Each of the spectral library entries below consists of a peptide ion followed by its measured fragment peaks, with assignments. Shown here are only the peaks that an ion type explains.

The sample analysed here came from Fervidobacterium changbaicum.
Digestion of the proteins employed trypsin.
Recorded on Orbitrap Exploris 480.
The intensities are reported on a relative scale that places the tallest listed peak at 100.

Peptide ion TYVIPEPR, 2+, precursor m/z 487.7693
136.0755   22 <Imm-Y>
175.1193   14 <y1>
185.1648   11 <VI-CO internal>
213.1601   9 <VI internal>
237.1232   100 <a2>
249.6365   7 <y4²⁺>
255.1447   13 <y2-NH3>
265.1182   66 <b2>
272.1718   49 <y2>
364.1853   16 <b3>
481.2404   4 <y4-NH3>
498.2671   66 <y4>
611.3502   31 <y5>
710.4178   59 <y6>
Conf.: very high

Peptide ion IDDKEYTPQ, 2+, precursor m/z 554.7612
130.0500   7 <y1-NH3>
136.0757   26 <Imm-Y>
147.0763   34 <y1>
199.1074   6 <TP internal>
201.1235   10 <a2>
226.1189   4 <y2-H2O>
227.1020   10 <y2-NH3>
229.1185   5 <b2>
244.1292   100 <y2>
345.1752   4 <y3>
583.2679   7 <b5-H2O>
619.2713   4 <y5-H2O>
637.2759   3 <y5>
837.3934   4 <a7>
847.3841   9 <b7-H2O>
865.3926   7 <b7>
995.4304   6 <y8>
Conf.: very high

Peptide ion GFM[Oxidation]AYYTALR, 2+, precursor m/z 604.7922
120.0808   43 <Imm-F>
136.0754   14 <Imm-Y>
175.1196   18 <y1>
177.1026   51 <a2>
191.0838   14 <M[Oxidation]A-CO internal>
205.0971   33 <b2>
219.0791   20 <M[Oxidation]A internal>
352.1312   29 <b3>
359.2421   12 <y3>
423.1682   18 <b4>
460.2886   33 <y4>
623.3517   77 <y5>
786.4136   80 <y6>
857.4536   100 <y7>
940.4909   34 <y8-CH4SO>
1004.4829   20 <y8>
Conf.: very high

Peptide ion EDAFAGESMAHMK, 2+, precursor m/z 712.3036
120.0807   100 <Imm-F>
147.1128   9 <y1>
191.1179   21 <AF-CO internal>
219.1127   15 <AF internal>
227.0659   16 <b2-H2O>
245.0767   45 <b2>
269.1065   9 <HM internal>
278.1528   9 <y2>
298.1031   22 <b3-H2O>
316.1134   53 <b3>
334.1400   9 <DAF internal>
415.2120   28 <y3>
445.1702   12 <b4-H2O>
486.2479   13 <y4>
704.3215   22 <y6>
833.3594   14 <y7>
890.3851   83 <y8>
961.4225   80 <y9>
1108.4946   23 <y10>
1179.5343   8 <y11>
Conf.: very high